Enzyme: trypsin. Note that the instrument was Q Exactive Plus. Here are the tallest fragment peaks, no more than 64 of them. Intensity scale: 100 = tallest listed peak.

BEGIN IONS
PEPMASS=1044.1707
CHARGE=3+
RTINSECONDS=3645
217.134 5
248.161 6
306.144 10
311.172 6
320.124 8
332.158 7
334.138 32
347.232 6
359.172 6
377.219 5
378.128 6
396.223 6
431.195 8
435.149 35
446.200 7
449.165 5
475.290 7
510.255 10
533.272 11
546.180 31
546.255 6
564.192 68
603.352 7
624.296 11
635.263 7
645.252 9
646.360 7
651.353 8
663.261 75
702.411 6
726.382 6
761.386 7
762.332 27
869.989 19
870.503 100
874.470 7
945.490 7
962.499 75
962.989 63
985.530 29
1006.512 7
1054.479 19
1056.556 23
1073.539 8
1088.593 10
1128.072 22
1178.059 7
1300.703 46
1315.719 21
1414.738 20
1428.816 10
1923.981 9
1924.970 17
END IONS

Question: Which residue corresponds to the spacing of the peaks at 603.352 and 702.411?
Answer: The difference is 99.059, which corresponds to valine (V), residue mass 99.068.

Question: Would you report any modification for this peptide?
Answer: Yes, the peptide has acetylation on the N-terminus.

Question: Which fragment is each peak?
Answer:
- y(2)+ +TK, 248.161
- y(3)+ +V, 347.232
- y(4)+ +Q, 475.290
- y(5)+ +Q, 603.352
- y(6)+ +V, 702.411
- y(8)+ +PA, 870.503
- y(9)+ +D, 985.530
- y(10)+ +A, 1056.556
- y(12)+ +PF, 1300.703
- y(13)+ +N, 1414.738
- y(18)+, 1923.981
- y(18)++, 962.499
- y(21)++ +PFS, 1128.072
- b(3)+ +[Acetyl]-SGF, 334.138
- b(4)+ +D, 449.165
- b(5)+ +D, 564.192
- b(6)+ +V, 663.261
- b(7)+ +V, 762.332
- b(5)-H2O+, 546.180
- b(6)-H2O+, 645.252
- a(3)+, 306.144
- a(6)+, 635.263
- int. VNP, 311.172
- int. GFD, 320.124
- int. PFS, 332.158
- int. NPF, 359.172
- int. FDD, 378.128
- int. PAVQ, 396.223
- int. PFAD, 431.195
- int. GFDD, 435.149
- int. NPFS, 446.200
- int. PPTVD, 510.255
- int. PPTVDN, 624.296
- y(18)+ isotope, 1924.970

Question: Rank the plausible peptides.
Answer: [Acetyl]-SGFDDVVNPFSPPTVDNPFADPAVQQVTK
Match confidence: almost certain

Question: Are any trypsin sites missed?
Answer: Zero.